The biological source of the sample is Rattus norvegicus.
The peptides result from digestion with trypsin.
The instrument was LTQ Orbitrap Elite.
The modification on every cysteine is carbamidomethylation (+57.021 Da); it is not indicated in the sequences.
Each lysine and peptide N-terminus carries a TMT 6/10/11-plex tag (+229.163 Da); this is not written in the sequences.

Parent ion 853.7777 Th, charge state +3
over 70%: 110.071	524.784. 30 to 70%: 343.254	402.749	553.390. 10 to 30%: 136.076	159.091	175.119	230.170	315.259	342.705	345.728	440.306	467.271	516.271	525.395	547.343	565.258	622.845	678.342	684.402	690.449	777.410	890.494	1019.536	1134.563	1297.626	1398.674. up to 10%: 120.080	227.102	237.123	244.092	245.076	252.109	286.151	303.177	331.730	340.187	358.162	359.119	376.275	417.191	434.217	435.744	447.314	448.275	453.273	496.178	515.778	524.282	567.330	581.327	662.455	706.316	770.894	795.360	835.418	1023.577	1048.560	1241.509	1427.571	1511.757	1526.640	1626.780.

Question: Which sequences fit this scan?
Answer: IPIHNEDITYDELVLMMQR (confident, 99%)

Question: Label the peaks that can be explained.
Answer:
* 110.071 = imm. H
* 136.076 = imm. Y
* 175.119 = y1
* 230.170 = cleaved tag
* 244.092 = internal-NE
* 245.076 = internal-ED
* 252.109 = internal-HN
* 286.151 = y2-NH3
* 303.177 = y2
* 315.259 = a1
* 343.254 = b1
* 345.728 = b4^2
* 358.162 = internal-EDI
* 359.119 = internal-NED
* 402.749 = b5^2
* 417.191 = y3-NH3
* 434.217 = y3
* 440.306 = b2
* 467.271 = b6^2
* 496.178 = internal-HNED
* 515.778 = b7-H2O^2
* 516.271 = b7-NH3^2
* 524.784 = b7^2
* 525.395 = a3
* 553.390 = b3
* 565.258 = y4
* 581.327 = b8^2
* 622.845 = b9-H2O^2
* 662.455 = a4
* 678.342 = y5
* 690.449 = b4
* 706.316 = internal-PIHNED
* 770.894 = b11^2
* 777.410 = y6
* 835.418 = b12^2
* 890.494 = y7
* 1019.536 = y8
* 1048.560 = b7
* 1134.563 = y9
* 1297.626 = y10
* 1398.674 = y11
* 1511.757 = y12
* 1626.780 = y13

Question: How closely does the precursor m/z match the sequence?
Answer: The calculated value is m/z 853.7765, and the resulting error is +1.4 ppm.

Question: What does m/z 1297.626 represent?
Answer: The signal at m/z 1297.626 corresponds to y10, namely the last 10 residues (YDELVLMMQR), charge 1+.